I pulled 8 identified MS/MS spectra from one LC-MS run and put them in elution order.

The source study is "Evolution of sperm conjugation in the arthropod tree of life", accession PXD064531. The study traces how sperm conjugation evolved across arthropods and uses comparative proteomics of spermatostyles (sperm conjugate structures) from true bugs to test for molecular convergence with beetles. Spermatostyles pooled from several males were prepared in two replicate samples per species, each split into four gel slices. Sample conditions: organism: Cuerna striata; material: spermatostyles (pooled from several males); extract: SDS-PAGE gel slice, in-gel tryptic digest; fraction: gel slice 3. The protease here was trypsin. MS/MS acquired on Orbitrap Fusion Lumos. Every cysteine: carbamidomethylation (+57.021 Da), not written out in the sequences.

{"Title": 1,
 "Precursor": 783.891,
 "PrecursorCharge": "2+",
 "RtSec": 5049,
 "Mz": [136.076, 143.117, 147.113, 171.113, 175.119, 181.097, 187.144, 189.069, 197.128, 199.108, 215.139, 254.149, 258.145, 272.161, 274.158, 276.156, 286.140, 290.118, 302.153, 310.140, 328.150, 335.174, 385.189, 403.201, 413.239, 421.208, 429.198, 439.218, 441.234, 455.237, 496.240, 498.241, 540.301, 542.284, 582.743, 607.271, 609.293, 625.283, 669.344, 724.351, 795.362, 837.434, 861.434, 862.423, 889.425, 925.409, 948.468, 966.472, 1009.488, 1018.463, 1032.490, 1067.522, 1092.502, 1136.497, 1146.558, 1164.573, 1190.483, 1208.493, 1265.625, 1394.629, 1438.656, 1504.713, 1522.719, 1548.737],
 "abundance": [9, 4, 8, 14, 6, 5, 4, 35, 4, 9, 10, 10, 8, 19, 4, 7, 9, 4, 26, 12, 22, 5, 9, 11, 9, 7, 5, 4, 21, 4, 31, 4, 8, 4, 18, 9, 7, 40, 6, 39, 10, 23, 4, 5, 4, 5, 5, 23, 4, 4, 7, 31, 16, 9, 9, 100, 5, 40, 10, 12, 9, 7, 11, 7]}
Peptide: MGLTPTEIVEGYEK
Estimated confidence: 99%
Modifications: none
Monoisotopic mass: 1565.7647 Da
Matched intensity: 75%
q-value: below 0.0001
Measured neutral mass: 1565.767 Da
Interpreted peaks:
m/z 147.113: y1+
m/z 276.156: y2+
m/z 439.218: y3+
m/z 496.240: y4+
m/z 625.283: y5+
m/z 724.351: y6+
m/z 837.434: y7+
m/z 966.472: y8+
m/z 1067.522: y9+
m/z 1164.573: y10+
m/z 1265.625: y11+
m/z 189.069: b2+
m/z 302.153: b3+
m/z 403.201: b4+
m/z 258.145: y2-H2O+
m/z 421.208: y3-H2O+
m/z 607.271: y5-H2O+
m/z 948.468: y8-H2O+
m/z 1146.558: y10-H2O+
m/z 385.189: b4-H2O+
m/z 274.158: a3+
m/z 143.117: internal-GL-CO
m/z 171.113: internal-GL
m/z 181.097: internal-TP-H2O
m/z 187.144: internal-LT-CO
m/z 197.128: internal-LT-H2O
m/z 199.108: internal-TP
m/z 215.139: internal-LT
m/z 254.149: internal-GLT-H2O
m/z 272.161: internal-GLT
m/z 286.140: internal-VEG
m/z 310.140: internal-PTE-H2O
m/z 328.150: internal-PTE
m/z 413.239: internal-LTPT
m/z 429.198: internal-TPTE
m/z 441.234: internal-PTEI
m/z 540.301: internal-PTEIV
m/z 669.344: internal-PTEIVE
m/z 136.076: imm. Y

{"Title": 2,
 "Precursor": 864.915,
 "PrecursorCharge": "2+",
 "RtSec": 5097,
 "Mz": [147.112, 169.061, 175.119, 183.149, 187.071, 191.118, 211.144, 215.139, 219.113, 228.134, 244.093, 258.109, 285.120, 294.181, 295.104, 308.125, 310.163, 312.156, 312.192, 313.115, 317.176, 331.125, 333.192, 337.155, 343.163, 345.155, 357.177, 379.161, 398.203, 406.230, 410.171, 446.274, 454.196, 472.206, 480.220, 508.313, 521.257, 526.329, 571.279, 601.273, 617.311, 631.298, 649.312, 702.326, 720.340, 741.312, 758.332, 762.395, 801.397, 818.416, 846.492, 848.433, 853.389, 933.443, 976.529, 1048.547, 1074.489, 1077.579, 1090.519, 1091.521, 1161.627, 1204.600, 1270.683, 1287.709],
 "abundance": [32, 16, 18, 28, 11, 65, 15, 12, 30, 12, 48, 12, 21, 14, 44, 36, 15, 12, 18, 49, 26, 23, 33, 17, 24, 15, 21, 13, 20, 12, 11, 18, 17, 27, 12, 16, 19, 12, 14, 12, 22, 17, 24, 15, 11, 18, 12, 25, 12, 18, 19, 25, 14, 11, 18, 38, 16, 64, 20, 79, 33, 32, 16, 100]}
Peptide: AFSGYLGTDNQELWK
Estimated confidence: 90%
Modifications: none
Monoisotopic mass: 1727.8155 Da
Matched intensity: 14%
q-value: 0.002
Measured neutral mass: 1727.815 Da
Interpreted peaks:
m/z 147.112: y1+
m/z 333.192: y2+
m/z 446.274: y3+
m/z 1090.519: y9+
m/z 219.113: b2+
m/z 345.155: b4-H2O+
m/z 191.118: a2+

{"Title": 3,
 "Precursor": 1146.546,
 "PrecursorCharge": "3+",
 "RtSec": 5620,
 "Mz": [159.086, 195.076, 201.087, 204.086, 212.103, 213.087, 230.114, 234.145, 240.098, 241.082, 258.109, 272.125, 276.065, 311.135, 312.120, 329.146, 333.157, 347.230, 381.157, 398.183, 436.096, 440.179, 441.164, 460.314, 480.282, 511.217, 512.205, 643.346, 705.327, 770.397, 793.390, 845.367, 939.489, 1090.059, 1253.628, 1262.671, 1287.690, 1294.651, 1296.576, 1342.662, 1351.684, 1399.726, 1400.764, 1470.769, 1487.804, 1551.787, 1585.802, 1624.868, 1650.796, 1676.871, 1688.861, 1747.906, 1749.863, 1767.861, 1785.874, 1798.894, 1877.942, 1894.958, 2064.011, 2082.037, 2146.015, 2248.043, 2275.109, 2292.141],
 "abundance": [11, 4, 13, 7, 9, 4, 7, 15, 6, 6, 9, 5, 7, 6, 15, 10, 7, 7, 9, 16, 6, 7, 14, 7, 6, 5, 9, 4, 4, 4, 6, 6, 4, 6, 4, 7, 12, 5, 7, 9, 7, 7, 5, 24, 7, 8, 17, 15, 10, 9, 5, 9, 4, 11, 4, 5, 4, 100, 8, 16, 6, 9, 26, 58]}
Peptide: QEAEACDCLQGFQLVHSLGGGTGSGM(ox)GTLLISK
Estimated confidence: 90%
Modifications: oxidation on M26
Monoisotopic mass: 3436.6061 Da
Matched intensity: 29%
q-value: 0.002
Measured neutral mass: 3436.616 Da
Interpreted peaks:
m/z 234.145: y2+
m/z 347.230: y3+
m/z 460.314: y4+
m/z 1351.684: y15+
m/z 1551.787: y17+
m/z 1688.861: y18+
m/z 258.109: b2+
m/z 329.146: b3+
m/z 1287.690: y15-CH4SO+
m/z 1487.804: y17-CH4SO+
m/z 1624.868: y18-CH4SO+
m/z 240.098: b2-H2O+
m/z 241.082: b2-NH3+
m/z 311.135: b3-H2O+
m/z 312.120: b3-NH3+
m/z 440.179: b4-H2O+
m/z 441.164: b4-NH3+
m/z 511.217: b5-H2O+
m/z 512.205: b5-NH3+
m/z 230.114: a2+
m/z 272.125: internal-AEA
m/z 333.157: internal-QGF
m/z 436.096: internal-CDC

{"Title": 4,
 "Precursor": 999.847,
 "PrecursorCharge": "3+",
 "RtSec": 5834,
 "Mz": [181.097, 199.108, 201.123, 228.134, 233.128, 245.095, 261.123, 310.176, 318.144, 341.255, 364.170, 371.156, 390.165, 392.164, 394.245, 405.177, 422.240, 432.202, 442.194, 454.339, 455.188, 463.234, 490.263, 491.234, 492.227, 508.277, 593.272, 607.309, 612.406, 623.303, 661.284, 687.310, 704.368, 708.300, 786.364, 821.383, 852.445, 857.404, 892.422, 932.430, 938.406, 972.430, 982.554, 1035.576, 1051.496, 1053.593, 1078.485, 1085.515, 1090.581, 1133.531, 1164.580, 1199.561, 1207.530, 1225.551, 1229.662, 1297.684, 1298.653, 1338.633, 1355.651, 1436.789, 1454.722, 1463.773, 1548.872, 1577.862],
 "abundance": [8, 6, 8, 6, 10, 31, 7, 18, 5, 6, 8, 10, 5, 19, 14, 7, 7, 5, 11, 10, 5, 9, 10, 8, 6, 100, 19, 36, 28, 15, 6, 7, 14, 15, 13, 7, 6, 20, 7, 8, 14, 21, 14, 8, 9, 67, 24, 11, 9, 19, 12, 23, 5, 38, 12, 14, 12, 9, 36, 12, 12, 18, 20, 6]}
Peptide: KVIISAPSADAPM(ox)FVVGVNLDAYDPTYK
Estimated confidence: 99%
Modifications: oxidation on M13
Monoisotopic mass: 2996.5205 Da
Matched intensity: 56%
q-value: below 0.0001
Measured neutral mass: 2996.519 Da
Interpreted peaks:
m/z 310.176: y2+
m/z 508.277: y4+
m/z 623.303: y5+
m/z 786.364: y6+
m/z 857.404: y7+
m/z 972.430: y8+
m/z 1085.515: y9+
m/z 1199.561: y10+
m/z 1355.651: y12+
m/z 1454.722: y13+
m/z 341.255: b3+
m/z 454.339: b4+
m/z 612.406: b6+
m/z 982.554: b10+
m/z 1053.593: b11+
m/z 1297.684: b13+
m/z 490.263: y4-H2O+
m/z 1338.633: y12-NH3+
m/z 1035.576: b11-H2O+
m/z 181.097: internal-PT-H2O
m/z 199.108: internal-PT
m/z 201.123: internal-IS
m/z 228.134: internal-NL
m/z 245.095: internal-PM(ox)
m/z 371.156: internal-PSAD
m/z 392.164: internal-PM(ox)F
m/z 442.194: internal-PSADA
m/z 491.234: internal-PM(ox)FV

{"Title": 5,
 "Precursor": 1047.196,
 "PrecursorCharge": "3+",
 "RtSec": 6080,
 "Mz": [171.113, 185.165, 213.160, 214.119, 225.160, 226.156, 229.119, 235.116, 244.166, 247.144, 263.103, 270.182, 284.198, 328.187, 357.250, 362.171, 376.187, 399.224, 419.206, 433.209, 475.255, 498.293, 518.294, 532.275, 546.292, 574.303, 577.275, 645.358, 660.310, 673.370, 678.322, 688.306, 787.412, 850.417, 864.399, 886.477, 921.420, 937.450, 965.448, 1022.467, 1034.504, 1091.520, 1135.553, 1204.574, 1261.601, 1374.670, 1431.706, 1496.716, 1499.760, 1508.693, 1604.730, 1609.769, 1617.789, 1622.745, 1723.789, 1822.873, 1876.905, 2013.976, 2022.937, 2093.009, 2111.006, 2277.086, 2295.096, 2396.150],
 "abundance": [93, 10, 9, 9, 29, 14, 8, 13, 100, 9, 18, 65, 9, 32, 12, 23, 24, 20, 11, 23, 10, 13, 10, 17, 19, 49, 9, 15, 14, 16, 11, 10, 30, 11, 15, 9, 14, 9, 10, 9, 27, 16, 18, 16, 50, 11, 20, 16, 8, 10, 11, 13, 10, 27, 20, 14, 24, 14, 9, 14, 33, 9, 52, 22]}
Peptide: VAVLDFVTPSPHGTTWGLGGTCVNVGCIPK
Estimated confidence: 99%
Modifications: only the fixed ones
Monoisotopic mass: 3138.5631 Da
Matched intensity: 68%
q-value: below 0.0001
Measured neutral mass: 3138.566 Da
Interpreted peaks:
m/z 244.166: y2+
m/z 357.250: y3+
m/z 574.303: y5+
m/z 673.370: y6+
m/z 787.412: y7+
m/z 886.477: y8+
m/z 1204.574: y11+
m/z 1261.601: y12+
m/z 1431.706: y14+
m/z 1617.789: y15+
m/z 1876.905: y18+
m/z 2013.976: y19+
m/z 2111.006: y20+
m/z 2295.096: y22+
m/z 2396.150: y23+
m/z 171.113: b2+
m/z 270.182: b3+
m/z 498.293: b5+
m/z 645.358: b6+
m/z 226.156: y2-H2O+
m/z 2093.009: y20-H2O+
m/z 2277.086: y22-H2O+
m/z 185.165: internal-VL-CO
m/z 213.160: internal-VL
m/z 214.119: internal-VN
m/z 229.119: internal-LD
m/z 247.144: internal-FV
m/z 263.103: internal-DF
m/z 284.198: internal-AVL
m/z 328.187: internal-VLD
m/z 362.171: internal-DFV
m/z 376.187: internal-LDF
m/z 399.224: internal-AVLD
m/z 419.206: internal-PSPH
m/z 475.255: internal-VLDF
m/z 577.275: internal-PSPHGT

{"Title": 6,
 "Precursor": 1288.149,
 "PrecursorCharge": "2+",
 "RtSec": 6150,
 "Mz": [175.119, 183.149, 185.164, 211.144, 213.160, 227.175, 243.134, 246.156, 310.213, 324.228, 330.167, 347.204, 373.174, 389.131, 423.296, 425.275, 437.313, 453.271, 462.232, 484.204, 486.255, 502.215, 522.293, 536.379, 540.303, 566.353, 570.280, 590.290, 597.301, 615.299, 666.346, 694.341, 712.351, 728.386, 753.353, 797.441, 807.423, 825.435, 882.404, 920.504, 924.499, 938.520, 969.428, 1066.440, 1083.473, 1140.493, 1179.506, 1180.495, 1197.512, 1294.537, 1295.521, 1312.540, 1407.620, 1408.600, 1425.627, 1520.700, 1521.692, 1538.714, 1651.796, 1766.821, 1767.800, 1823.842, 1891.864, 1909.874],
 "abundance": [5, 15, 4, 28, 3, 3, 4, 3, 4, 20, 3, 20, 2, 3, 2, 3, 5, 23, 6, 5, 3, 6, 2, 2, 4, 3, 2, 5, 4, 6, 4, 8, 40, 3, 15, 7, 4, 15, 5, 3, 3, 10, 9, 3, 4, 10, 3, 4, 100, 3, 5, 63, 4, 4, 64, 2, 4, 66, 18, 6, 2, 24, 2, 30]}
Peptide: LVPLLESGDIIIDGGNSEYQDTAR
Estimated confidence: 99%
Modifications: none
Monoisotopic mass: 2574.2813 Da
Matched intensity: 78%
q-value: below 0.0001
Measured neutral mass: 2574.283 Da
Interpreted peaks:
m/z 175.119: y1+
m/z 246.156: y2+
m/z 347.204: y3+
m/z 462.232: y4+
m/z 590.290: y5+
m/z 753.353: y6+
m/z 882.404: y7+
m/z 969.428: y8+
m/z 1083.473: y9+
m/z 1140.493: y10+
m/z 1197.512: y11+
m/z 1312.540: y12+
m/z 1425.627: y13+
m/z 1538.714: y14+
m/z 1651.796: y15+
m/z 1766.821: y16+
m/z 1823.842: y17+
m/z 213.160: b2+
m/z 310.213: b3+
m/z 423.296: b4+
m/z 536.379: b5+
m/z 924.499: b9+
m/z 1066.440: y9-NH3+
m/z 1179.506: y11-H2O+
m/z 1180.495: y11-NH3+
m/z 1294.537: y12-H2O+
m/z 1295.521: y12-NH3+
m/z 1407.620: y13-H2O+
m/z 1408.600: y13-NH3+
m/z 1520.700: y14-H2O+
m/z 1521.692: y14-NH3+
m/z 185.164: a2+
m/z 183.149: internal-PL-CO
m/z 211.144: internal-PL
m/z 227.175: internal-LL
m/z 243.134: internal-LE
m/z 324.228: internal-PLL
m/z 330.167: internal-LES
m/z 373.174: internal-SGDI
m/z 389.131: internal-ESGD
m/z 453.271: internal-PLLE
m/z 540.303: internal-PLLES

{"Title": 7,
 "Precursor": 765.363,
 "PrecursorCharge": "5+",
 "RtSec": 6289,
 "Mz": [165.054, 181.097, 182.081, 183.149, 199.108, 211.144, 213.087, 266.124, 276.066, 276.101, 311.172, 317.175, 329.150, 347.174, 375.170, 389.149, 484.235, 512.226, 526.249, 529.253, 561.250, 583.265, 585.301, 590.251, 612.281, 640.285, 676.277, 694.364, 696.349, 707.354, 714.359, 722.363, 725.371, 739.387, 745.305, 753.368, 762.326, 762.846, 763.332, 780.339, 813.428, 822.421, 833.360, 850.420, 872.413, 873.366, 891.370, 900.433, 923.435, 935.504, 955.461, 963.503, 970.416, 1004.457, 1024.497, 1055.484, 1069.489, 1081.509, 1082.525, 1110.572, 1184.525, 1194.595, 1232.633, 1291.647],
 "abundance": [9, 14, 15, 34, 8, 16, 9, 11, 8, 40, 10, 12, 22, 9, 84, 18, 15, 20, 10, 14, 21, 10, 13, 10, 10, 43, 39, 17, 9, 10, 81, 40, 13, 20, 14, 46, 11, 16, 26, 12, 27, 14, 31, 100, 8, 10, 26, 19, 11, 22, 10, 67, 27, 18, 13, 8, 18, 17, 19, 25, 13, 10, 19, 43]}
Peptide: IMRPTDVPDTGLLCDLLWSDPDKDVHGWGENDR
Estimated confidence: 90%
Modifications: only the fixed ones
Monoisotopic mass: 3821.7778 Da
Matched intensity: 18%
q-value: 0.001
Measured neutral mass: 3821.779 Da
Interpreted peaks:
m/z 590.251: y5+
m/z 833.360: y7+
m/z 970.416: y8+
m/z 1069.489: y9+
m/z 1184.525: y10+
m/z 762.846: y13++
m/z 714.359: b6+
m/z 813.428: b7+
m/z 526.249: y9-H2O++
m/z 1004.457: y17-H2O++
m/z 696.349: b6-H2O+
Further peaks fit a co-eluting peptide: M(ox)QVWDSQLPIGGPYHQIFY [z=3] - y1+ 182.081, b2+ 276.101, y2+ 329.150, b3+ 375.170, b4+ 561.250, b5+ 676.277, y5+ 707.354, b7+ 891.370, y8+ 1024.497, y9+ 1081.509, y10+ 1194.595, y11+ 1291.647

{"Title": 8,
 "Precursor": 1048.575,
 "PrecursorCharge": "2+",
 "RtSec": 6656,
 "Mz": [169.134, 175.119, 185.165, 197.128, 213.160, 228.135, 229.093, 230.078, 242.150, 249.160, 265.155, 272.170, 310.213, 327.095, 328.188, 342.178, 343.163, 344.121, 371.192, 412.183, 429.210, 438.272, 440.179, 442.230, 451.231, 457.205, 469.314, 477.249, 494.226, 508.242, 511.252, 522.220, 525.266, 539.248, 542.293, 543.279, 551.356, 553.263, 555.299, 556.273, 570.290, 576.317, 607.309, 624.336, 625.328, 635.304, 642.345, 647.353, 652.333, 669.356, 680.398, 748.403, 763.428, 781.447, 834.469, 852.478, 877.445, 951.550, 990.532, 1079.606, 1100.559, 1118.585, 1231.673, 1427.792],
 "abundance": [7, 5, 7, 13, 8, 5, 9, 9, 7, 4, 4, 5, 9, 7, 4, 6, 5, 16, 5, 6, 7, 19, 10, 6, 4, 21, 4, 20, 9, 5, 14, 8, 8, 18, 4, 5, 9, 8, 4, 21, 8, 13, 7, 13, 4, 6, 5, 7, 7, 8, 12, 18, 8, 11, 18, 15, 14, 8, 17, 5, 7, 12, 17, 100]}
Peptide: VLDNNIPVIQLETAVGAAMK
Estimated confidence: 99%
Modifications: none
Monoisotopic mass: 2095.1347 Da
Matched intensity: 65%
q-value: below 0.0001
Measured neutral mass: 2095.135 Da
Interpreted peaks:
m/z 477.249: y5+
m/z 576.317: y6+
m/z 647.353: y7+
m/z 748.403: y8+
m/z 877.445: y9+
m/z 990.532: y10+
m/z 1118.585: y11+
m/z 1231.673: y12+
m/z 1427.792: y14+
m/z 213.160: b2+
m/z 328.188: b3+
m/z 442.230: b4+
m/z 556.273: b5+
m/z 669.356: b6+
m/z 539.248: b5-NH3+
m/z 652.333: b6-NH3+
m/z 185.165: a2+
m/z 169.134: internal-PV-CO
m/z 197.128: internal-PV
m/z 228.135: internal-NI
m/z 229.093: internal-NN
m/z 230.078: internal-DN
m/z 242.150: internal-IQ
m/z 310.213: internal-IPV
m/z 342.178: internal-NNI
m/z 343.163: internal-LDN
m/z 344.121: internal-DNN
m/z 371.192: internal-QLE
m/z 438.272: internal-PVIQ
m/z 457.205: internal-LDNN
m/z 551.356: internal-PVIQL
m/z 680.398: internal-PVIQLE